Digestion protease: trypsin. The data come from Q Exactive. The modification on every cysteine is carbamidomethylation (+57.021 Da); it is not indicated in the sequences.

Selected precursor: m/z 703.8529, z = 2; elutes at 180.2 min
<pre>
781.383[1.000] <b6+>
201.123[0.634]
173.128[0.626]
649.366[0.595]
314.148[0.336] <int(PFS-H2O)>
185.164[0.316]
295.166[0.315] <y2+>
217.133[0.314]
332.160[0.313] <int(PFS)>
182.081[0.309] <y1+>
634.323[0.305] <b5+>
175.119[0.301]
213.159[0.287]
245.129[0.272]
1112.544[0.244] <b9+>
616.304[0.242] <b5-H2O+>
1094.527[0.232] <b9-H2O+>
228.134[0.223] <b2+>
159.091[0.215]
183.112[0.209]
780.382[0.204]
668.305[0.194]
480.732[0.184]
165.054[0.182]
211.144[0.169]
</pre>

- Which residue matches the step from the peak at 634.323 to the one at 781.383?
  The residue mass of phenylalanine (F) is 147.068, which matches the gap of 147.060.

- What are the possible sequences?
  INDKYFPFSIY
Reliability: firm, 99%
Alternative assignments: none in contention

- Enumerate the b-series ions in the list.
  b2, b5, b6 and b9.

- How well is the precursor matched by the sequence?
  Calculated m/z 703.8532 implies an error of -0.4 ppm.

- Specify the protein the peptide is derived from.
  Amino acid (Lysine/arginine/ornithine/histidine/octopine) ABC transporter periplasmic binding protein (PA5153, Q9HU31), residues 240 to 250.

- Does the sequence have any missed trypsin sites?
  The count is 1, after K4.